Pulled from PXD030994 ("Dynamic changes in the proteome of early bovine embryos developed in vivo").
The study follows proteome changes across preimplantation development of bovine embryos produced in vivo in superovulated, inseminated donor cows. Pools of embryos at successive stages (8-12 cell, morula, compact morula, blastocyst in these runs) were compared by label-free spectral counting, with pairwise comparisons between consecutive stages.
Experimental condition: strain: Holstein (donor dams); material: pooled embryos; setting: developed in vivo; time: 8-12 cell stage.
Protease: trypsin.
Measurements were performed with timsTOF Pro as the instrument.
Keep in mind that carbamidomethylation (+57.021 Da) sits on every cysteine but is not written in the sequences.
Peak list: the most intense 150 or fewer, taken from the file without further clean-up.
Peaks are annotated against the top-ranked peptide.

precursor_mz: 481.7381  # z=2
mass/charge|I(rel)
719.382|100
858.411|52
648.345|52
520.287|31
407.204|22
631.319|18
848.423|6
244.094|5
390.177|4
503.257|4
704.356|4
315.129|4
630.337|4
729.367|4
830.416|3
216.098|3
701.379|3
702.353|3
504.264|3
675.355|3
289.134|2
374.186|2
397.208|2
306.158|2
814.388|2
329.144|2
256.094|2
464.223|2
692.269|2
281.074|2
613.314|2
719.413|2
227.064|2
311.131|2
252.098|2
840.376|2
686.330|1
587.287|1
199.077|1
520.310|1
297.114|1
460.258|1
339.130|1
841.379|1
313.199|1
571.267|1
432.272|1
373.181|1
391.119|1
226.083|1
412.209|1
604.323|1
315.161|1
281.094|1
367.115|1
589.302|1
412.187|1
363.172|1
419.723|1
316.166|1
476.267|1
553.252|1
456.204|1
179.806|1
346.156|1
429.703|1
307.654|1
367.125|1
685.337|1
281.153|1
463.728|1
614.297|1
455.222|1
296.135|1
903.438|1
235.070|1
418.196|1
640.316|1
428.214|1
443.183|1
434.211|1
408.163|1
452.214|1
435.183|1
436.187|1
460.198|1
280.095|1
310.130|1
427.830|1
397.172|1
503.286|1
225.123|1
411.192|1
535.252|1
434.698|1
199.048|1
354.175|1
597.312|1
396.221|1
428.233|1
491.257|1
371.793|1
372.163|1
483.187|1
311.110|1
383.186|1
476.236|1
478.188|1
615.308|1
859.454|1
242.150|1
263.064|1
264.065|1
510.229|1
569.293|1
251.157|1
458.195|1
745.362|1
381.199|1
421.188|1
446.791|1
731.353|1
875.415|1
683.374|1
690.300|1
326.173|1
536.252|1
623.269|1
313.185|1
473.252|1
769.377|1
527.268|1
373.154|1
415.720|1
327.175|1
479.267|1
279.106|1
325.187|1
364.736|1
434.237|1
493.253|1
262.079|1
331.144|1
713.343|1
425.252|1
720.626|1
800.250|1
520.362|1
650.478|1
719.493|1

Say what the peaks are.
306.158 → y2 +MR
407.204 → y3 +T
520.287 → y4 +L
648.345 → y5 +Q
719.382 → y6 +A
848.423 → y7 +E
244.094 → b2 +NE
315.129 → b3 +A
443.183 → b4 +Q
289.134 → y2-NH3
390.177 → y3-NH3
503.257 → y4-NH3
630.337 → y5-H2O
631.319 → y5-NH3
702.353 → y6-NH3
830.416 → y7-H2O
226.083 → b2-H2O
227.064 → b2-NH3
297.114 → b3-H2O
216.098 → a2
242.150 → internal QL
311.131 → internal EAQ-H2O
313.185 → internal AQL
329.144 → internal EAQ
504.264 → y4-NH3 isotope

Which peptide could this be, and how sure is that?
NEAQLTMR
Confidence: near certain

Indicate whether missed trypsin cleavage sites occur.
Zero missed sites.